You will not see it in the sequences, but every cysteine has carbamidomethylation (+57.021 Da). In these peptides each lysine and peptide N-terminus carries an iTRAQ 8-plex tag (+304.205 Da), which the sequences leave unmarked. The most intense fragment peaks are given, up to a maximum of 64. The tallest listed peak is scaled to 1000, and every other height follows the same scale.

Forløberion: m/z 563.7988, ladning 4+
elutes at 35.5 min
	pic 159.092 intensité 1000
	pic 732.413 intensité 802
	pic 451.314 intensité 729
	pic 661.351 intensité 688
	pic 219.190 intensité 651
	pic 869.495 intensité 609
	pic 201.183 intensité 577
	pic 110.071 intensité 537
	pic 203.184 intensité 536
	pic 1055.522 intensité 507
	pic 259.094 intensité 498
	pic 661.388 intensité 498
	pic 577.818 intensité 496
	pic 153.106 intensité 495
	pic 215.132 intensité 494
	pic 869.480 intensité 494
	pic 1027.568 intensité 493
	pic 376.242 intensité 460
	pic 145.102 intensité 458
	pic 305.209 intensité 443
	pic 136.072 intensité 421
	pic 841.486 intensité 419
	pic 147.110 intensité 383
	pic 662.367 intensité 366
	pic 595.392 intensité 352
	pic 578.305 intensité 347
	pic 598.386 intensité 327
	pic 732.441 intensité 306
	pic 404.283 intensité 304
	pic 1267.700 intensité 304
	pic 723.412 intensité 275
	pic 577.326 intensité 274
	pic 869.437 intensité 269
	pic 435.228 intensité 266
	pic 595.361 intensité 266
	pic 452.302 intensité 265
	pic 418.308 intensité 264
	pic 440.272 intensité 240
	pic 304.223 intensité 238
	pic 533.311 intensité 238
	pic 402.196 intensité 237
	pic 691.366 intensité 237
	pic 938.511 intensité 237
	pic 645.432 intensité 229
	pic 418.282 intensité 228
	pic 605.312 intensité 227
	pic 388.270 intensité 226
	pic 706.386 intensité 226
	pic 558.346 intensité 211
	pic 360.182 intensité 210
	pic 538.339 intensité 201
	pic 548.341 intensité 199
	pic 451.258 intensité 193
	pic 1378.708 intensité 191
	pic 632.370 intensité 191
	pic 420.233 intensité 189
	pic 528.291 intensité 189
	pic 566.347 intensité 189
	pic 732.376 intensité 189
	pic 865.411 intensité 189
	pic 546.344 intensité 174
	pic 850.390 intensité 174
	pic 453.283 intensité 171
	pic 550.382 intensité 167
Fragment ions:
y1	451.314
y2	538.339
y3	595.361
y4	723.412
b1	418.308
b2	546.344
b3	661.388
b4	732.413
b5	869.480
b5 2+	435.228
b6	1055.522
b6 2+	528.291
b7 2+	577.818
b8	1267.700
y4-NH3	706.386
b9-NH3 2+	691.366
a5	841.486
imm H	110.071
imm W	159.092
whole tag	305.209
Proposed peptide: LQDAHWVLMMQGSK
Reliability: almost certain, 99%
Calculated mass: 2251.2067 Da; Matched intensity: 37%; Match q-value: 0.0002; Neutral mass: 2251.166 Da

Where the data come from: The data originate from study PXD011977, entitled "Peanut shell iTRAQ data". Sample source (organism): Arachis hypogaea. Digestion: trypsin. The instrument was TripleTOF 5600.